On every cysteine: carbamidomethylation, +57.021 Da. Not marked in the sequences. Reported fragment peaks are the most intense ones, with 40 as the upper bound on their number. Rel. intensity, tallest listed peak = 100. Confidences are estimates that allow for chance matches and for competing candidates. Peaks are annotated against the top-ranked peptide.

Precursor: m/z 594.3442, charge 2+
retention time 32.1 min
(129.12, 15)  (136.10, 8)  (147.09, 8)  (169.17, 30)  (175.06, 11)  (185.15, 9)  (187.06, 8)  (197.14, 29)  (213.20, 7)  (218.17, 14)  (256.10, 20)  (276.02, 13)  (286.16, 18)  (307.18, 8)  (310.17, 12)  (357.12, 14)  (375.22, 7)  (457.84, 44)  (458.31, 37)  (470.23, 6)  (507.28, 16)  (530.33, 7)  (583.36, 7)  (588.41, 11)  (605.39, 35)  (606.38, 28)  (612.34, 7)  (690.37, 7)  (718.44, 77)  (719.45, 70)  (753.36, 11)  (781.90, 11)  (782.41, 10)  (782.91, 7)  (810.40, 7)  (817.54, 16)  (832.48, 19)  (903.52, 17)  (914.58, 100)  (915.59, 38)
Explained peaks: 458.31 is y4, 605.39 is y5 +F, 718.44 is y6 +L, 817.54 is y7 +V, 914.58 is y8 +P, 457.84 is y8++, 507.28 is y9++ +V, 470.23 is b5, 583.36 is b6 +L, 588.41 is y5-NH3, 256.10 is b3-H2O, 147.09 is a2, 175.06 is b2 or y1, 915.59 is y8 isotope
Candidate peptides:
1. SSVPVLFSPVR - secure
Modifications: none
Monoisotopic mass: 1186.6710 Da
Precursor error: +2.4 ppm
Matched intensity: 52%
Bonds covered: 6 of 10
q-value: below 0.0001
Organism: Nitrosopumilus maritimus
Order not shown by the fragments: S8-R11

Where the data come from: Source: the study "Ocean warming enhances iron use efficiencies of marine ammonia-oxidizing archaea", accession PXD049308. The sample analysed here came from Nitrosopumilus maritimus SCM1. Conditions of this sample: strain: SCM1; material: whole cells; medium: trace metal clean medium with 1 mM ammonia. Digestion of the proteins employed trypsin. MS/MS acquired on Orbitrap Fusion. The fragment scans are low resolution (about ±0.5 m/z).